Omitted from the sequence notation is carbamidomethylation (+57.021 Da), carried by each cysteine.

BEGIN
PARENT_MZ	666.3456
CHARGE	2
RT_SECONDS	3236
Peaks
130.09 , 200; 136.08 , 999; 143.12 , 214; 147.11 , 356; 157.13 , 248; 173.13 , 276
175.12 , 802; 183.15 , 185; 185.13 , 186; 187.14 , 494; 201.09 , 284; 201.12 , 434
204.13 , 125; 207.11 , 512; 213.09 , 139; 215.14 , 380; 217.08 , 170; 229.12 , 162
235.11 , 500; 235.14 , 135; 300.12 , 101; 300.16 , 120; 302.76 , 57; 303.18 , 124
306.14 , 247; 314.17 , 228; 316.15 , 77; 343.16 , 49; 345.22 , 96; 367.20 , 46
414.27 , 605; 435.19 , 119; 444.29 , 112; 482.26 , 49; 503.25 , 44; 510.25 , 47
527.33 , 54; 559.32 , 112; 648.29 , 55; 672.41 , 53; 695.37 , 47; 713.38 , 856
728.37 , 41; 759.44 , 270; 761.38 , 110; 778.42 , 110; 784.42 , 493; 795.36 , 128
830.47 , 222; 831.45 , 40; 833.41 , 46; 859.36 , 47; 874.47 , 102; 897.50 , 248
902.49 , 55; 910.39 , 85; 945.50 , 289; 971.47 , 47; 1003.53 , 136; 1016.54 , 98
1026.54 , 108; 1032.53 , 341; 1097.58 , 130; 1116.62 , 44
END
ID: AYAELAPSDPLGK
Chance of being right: 99%
Other candidates: none
Modifications: none
Theoretical neutral mass: 1330.6769 Da
Precursor error: -0.2 ppm
Backbone bonds with an ion: 8 of 12
Observed mass: 1330.677 Da
Order not fixed by the main ion series: A1-Y2, P7-D9, P10-L11
Peaks accounted for: 147.11 y1 +K, 204.13 y2 +G, 414.27 y4 +PL, 713.38 y7 +PSD, 784.42 y8 +A, 897.50 y9 +L, 1026.54 y10 +E, 1097.58 y11 +A, 235.11 b2 +AY, 306.14 b3 +A, 435.19 b4 +E, 130.09 y1-NH3, 300.16 y6-NH3^2, 695.37 y7-H2O, 207.11 a2, 157.13 int LA-CO, 185.13 int LA, 201.09 int AE, 213.09 int DP, 300.12 int PSD, 314.17 int AEL, 510.25 int PSDPL, 136.08 immonium Y

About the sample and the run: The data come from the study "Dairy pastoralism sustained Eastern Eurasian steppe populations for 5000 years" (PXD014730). Experimental condition: organism: Homo sapiens (ancient); material: dental calculus; extract: demineralized, SP3 protein extraction. Protein digestion was performed with trypsin. The peptides were measured on Q Exactive.